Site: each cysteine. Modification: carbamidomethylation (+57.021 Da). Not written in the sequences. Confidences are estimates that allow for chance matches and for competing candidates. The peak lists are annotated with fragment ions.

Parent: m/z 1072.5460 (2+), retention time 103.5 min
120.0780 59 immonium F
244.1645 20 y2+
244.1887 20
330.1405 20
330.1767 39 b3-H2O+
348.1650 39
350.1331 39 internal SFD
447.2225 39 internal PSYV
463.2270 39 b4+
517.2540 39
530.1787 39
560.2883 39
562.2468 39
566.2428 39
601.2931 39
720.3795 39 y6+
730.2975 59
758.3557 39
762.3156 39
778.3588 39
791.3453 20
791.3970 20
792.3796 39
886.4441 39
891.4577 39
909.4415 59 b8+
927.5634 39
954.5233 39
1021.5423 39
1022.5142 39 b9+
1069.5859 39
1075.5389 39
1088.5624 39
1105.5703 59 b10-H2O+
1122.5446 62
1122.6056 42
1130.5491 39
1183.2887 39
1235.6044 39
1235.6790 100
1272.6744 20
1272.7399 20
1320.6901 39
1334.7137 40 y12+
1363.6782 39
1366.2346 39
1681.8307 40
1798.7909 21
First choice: ISFDPSYVLTVSDFSELPK (good, 90%)
Chemical formula: C100H150N20O32
Matched intensity: 25%
Cleavages seen: 6 of 18

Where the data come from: The sample was taken from Cyprinus carpio. The study examines how common carp skin mucus proteins change after exposure to the ciliate parasite Ichthyophthirius multifiliis. Fish were exposed by cohabitation with naturally infected gourami, and their skin mucus was sampled at 1 and 9 days post-exposure, alongside non-exposed controls (3 fish per group). Recorded for this sample: material: skin mucus; treatment: non-exposed control; group: non-exposed control. Proteins were proteolysed with trypsin. The peptides were measured on TripleTOF 5600.